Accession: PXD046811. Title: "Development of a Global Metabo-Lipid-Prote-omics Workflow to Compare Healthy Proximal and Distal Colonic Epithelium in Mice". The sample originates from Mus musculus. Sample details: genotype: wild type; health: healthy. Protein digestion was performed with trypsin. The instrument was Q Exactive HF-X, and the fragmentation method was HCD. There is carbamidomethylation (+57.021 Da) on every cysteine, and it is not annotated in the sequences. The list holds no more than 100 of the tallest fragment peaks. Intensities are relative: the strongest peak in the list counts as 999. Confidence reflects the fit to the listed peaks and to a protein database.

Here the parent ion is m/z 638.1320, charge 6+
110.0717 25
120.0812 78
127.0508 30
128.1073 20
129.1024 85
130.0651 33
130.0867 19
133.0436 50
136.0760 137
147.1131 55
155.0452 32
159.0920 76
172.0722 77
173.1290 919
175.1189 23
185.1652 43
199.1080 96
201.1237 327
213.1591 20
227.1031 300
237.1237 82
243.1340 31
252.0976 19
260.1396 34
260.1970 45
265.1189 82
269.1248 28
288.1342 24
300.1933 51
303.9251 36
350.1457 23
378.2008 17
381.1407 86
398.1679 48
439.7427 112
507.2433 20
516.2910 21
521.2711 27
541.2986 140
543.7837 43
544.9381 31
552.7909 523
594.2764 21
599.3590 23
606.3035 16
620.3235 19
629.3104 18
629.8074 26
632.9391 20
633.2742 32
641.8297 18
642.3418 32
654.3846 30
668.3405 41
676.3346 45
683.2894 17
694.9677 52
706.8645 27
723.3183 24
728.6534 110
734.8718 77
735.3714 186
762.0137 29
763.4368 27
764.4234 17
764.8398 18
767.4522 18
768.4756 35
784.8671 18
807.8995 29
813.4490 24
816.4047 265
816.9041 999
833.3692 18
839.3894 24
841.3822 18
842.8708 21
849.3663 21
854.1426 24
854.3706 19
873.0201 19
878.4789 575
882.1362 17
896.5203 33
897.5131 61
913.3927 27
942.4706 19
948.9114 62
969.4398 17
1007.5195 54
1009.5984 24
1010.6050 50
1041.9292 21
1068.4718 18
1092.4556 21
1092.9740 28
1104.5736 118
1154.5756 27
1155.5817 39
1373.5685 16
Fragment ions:
immonium H: 110.0717
immonium C(cam): 133.0436
immonium Y: 136.0760
immonium W: 159.0920
a2: 173.1290
y1: 175.1189
b2: 201.1237
b3: 300.1933
y4: 516.2910
y9-H2O 2+: 594.2764
y14 3+: 632.9391
y14 3+ M+1: 633.2742
y15 3+: 694.9677
y16 3+: 728.6534
y11 2+: 764.8398
y12 2+: 833.3692
y6: 839.3894
y13 2+: 913.3927
y14 2+: 948.9114
y15 2+: 1041.9292
y8: 1068.4718
y16 2+: 1092.4556
Top candidate: SLVLQRPQTWGDCVTWACHHWHTQYCNNIR, 0.90
Modified residues: only the fixed ones | Formula: C167H243N53O46S3 | Mass error: +0.4 ppm | Intensity explained: 27% | Organism: Mus musculus | Observed mass: 3822.748 Da | Stretches of unproven order: S1-L2, L4-V14, H20-H22, T23-Q24, Y25-C26, N27-I29
Further peaks fit a co-eluting peptide: GNPEPIFSWTK, charge 2, m/z 638.32; its peaks: y1 147.1131, b2 172.0722, b3 269.1248, b4 398.1679, y4 521.2711, y5 668.3405, y7 878.4789, y8 1007.5195, y9 1104.5736